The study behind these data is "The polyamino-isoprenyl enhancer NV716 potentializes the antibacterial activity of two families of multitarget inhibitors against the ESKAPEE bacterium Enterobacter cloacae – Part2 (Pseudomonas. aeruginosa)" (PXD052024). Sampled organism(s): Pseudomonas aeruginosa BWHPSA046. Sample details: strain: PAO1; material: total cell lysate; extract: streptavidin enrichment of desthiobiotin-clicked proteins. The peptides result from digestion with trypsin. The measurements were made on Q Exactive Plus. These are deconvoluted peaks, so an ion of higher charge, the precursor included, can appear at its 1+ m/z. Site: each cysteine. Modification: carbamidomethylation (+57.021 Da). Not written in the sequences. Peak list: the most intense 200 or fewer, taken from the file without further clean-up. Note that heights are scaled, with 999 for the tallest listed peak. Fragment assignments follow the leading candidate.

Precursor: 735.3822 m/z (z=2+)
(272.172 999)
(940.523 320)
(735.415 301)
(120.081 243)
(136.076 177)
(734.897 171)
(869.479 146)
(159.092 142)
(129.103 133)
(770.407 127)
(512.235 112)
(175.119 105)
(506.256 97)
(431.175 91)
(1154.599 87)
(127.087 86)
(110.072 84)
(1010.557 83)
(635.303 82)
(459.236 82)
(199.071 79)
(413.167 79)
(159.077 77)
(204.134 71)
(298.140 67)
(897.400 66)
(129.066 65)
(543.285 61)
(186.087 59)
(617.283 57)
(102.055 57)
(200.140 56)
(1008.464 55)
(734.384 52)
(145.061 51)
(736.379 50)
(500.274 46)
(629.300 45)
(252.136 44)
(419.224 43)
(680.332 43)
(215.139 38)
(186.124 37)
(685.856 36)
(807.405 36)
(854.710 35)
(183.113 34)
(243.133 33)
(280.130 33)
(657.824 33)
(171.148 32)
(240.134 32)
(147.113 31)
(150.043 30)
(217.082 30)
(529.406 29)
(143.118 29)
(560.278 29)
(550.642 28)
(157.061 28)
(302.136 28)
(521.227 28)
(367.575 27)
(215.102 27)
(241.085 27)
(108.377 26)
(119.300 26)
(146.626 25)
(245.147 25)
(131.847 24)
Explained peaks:
mz,ion
175.119,y(1) +R
272.172,y(2) +P
543.285,y(5) +GVD
770.407,y(7) +NL
869.479,y(8) +V
940.523,y(9) +A
1154.599,y(11) +DV
217.082,b(2) +ES
431.175,b(4) +VD
199.071,b(2)-18
298.140,b(3)-18
413.167,b(4)-18
512.235,b(5)-18
102.055,a(1)
215.102,internal VD
302.136,internal SVD
Top candidate: ESVDVAVNLGVDPR (confidence 99%)
Modifications: none
Chemical formula: C62H104N18O23
Precursor mass error: -1.6 ppm
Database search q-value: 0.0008
Source protein: Large ribosomal subunit protein uL1 (rplA, Q9HWC6)
Residues: 40-53
Species: Pseudomonas aeruginosa
Precursor neutral mass: 1468.750 Da